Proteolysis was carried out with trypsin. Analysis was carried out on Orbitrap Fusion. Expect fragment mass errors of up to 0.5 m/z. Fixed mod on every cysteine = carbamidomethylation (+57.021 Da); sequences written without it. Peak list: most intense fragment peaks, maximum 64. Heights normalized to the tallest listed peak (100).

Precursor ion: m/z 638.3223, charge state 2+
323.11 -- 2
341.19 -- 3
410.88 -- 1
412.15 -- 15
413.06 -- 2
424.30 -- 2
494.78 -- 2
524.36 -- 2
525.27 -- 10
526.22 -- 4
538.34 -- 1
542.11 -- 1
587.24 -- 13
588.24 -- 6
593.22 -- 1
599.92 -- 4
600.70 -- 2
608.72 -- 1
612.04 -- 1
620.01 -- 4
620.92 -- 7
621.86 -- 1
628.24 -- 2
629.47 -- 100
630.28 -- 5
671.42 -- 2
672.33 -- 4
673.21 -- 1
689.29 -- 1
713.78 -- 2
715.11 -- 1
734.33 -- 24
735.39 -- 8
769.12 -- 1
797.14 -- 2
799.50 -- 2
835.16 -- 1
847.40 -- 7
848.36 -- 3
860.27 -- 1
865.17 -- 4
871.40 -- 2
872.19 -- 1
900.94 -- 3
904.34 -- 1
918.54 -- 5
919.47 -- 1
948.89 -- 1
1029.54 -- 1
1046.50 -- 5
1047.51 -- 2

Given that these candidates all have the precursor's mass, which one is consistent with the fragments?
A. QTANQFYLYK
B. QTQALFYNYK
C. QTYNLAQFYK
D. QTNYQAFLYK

Answer: B
Matched fragment ions of the b and y series: 1 for A, 8 for B, 3 for C and 2 for D.

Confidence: almost certain, 99%
Ion assignments:
| m/z | ion |
|---|---|
| 341.19 | b3-NH3+ |
| 412.15 | b4-NH3+ |
| 413.06 | b4-NH3+ isotope |
| 525.27 | b5-NH3+ |
| 526.22 | b5-NH3+ isotope |
| 587.24 | y4+ |
| 588.24 | y4+ isotope |
| 629.47 | precursor-H2O++ |
| 672.33 | b6-NH3+ |
| 673.21 | b6-NH3+ isotope |
| 734.33 | y5+ |
| 735.39 | y5+ isotope |
| 847.40 | y6+ |
| 848.36 | y6+ isotope |
| 918.54 | y7+ |
| 919.47 | y7+ isotope |
| 1046.50 | y8+ |
| 1047.51 | y8+ isotope |